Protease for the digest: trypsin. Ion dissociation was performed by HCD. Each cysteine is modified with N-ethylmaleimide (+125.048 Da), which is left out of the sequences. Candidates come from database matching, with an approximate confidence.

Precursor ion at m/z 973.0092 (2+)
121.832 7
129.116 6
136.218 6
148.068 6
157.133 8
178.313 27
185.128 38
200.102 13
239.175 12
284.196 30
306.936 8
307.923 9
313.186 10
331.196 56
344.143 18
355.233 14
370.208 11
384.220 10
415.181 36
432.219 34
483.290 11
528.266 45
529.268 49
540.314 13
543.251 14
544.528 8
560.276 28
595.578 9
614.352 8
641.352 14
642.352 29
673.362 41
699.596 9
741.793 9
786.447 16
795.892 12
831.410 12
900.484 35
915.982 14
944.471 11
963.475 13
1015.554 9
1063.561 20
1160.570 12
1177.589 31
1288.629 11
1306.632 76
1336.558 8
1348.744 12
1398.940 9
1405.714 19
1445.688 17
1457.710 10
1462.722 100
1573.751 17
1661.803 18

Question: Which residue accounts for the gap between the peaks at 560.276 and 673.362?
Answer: The difference is 113.086, which corresponds to leucine or isoleucine (L/I), residue mass 113.084.

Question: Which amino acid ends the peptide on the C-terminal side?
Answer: Lysine (K)

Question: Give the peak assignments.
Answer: y4 at 432.22, y5 at 560.28, y6 at 673.36, y7 at 786.45, y8 at 900.48, y10 at 1177.59, y11 at 1306.63, y13 at 1462.72, y14^2 at 795.89, y15 at 1661.80, y15^2 at 831.41, b2 at 185.13, b3 at 284.20, b4 at 355.23, b5 at 483.29, b6 at 540.31, y5-NH3 at 543.25, y10-NH3 at 1160.57, y11-H2O at 1288.63, y13-NH3 at 1445.69, y14-NH3 at 1573.75, a2 at 157.13, AQ internal at 200.10, AVAQ internal at 370.21

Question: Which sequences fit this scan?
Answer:
1) IAVAQGVENYNILQNNGK, high

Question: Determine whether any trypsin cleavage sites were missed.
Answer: Count: 0.

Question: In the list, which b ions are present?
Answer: b2, b3, b4, b5 and b6.